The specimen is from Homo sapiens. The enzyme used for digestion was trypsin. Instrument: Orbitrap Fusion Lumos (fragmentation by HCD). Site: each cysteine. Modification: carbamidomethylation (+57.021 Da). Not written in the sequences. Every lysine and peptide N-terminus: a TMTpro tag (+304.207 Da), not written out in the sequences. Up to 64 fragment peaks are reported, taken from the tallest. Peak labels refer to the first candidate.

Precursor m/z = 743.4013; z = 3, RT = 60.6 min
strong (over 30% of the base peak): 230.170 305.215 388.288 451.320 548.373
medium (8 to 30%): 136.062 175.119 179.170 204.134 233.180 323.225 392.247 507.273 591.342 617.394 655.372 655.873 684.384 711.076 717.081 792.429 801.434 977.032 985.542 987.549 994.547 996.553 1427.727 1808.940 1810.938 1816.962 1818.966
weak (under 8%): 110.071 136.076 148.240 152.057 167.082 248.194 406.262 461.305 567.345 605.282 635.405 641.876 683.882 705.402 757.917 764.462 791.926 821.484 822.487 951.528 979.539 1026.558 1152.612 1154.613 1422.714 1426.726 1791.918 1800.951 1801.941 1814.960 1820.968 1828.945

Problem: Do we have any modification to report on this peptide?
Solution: Yes. Modification(s): phosphorylation on S9.

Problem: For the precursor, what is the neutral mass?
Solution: (m/z − 1.00728) × 3 = 2227.182 Da.

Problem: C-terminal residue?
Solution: Lysine (K).

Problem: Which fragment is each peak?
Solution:
m/z 548.37: y2
m/z 305.22: whole tag
m/z 451.32: y1
m/z 507.27: b2
m/z 617.39: y3-H3PO4
m/z 591.34: b5++
m/z 392.25: b1
m/z 655.87: b6++ M+1
m/z 655.37: b6++
m/z 684.38: b7++ M+1
m/z 764.46: y4-H3PO4
m/z 683.88: b7++
m/z 821.48: y5-H3PO4
m/z 791.93: b9-H3PO4++

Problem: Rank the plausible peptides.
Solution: SDKNQQGFS(ph)PK
Confidence: almost certain, 99%

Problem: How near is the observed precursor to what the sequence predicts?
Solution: 0.0 ppm, based on a calculated m/z of 743.4013.

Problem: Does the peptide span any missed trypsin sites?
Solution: Yes; the enzyme missed 1, after K3.

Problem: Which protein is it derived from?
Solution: Kinesin-like protein KIF15 (KIF15, Q9NS87), residues 560 to 570.